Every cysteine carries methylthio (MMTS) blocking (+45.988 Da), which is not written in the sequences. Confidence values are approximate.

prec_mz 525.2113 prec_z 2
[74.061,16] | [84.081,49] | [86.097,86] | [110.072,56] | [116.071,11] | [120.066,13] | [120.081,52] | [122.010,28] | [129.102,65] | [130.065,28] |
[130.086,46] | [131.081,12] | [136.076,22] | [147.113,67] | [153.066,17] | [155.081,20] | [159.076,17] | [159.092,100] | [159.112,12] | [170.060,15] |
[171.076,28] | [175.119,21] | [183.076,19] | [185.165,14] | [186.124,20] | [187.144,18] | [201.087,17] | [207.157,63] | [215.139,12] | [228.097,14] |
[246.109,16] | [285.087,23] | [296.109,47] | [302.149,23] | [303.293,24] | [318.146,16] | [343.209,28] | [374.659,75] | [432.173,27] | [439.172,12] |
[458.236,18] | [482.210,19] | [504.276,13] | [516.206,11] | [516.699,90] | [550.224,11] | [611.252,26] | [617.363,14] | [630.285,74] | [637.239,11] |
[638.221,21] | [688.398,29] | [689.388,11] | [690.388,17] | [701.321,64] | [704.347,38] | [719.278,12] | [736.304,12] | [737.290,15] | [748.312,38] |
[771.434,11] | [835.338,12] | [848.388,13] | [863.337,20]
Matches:
#1 WDHESVCK	0.99
PTMs: only the fixed ones
Chemical formula: C44H64N12O14S2
Calculated mass: 1048.4106 Da
Precursor error: -2.5 ppm
Taxon: Mus musculus
Measured neutral mass: 1048.408 Da
Order taken from the database: S5-V6
Interpreted peaks: 84.081 (imm(K-NH3)); 110.072 (imm(H)); 129.102 (y1-H2O); 130.086 (y1-NH3); 147.113 (y1); 159.092 (imm(W)); 296.109 (y2); 374.659 (y6²⁺); 432.173 (y7²⁺); 439.172 (b3); 482.210 (y4); 516.206 (p-H2O²⁺); 516.699 (p-NH3²⁺); 611.252 (y5); 637.239 (b5-H2O); 736.304 (b6-H2O); 748.312 (y6); 863.337 (y7)

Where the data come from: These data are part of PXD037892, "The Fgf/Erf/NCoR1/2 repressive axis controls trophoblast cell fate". The sample analysed here came from Mus musculus. The sample: strain: TSGFP trophoblast stem cell line; material: trophoblast stem cells; genotype: Tbl1x-3xFlag overexpression; treatment: PD0325901; dose: 3 µM; extract: anti-FLAG co-immunoprecipitation of nuclear extract, on-bead digest; method: Q Exactive HF. Digestion enzyme: trypsin. Precursors were fragmented using HCD.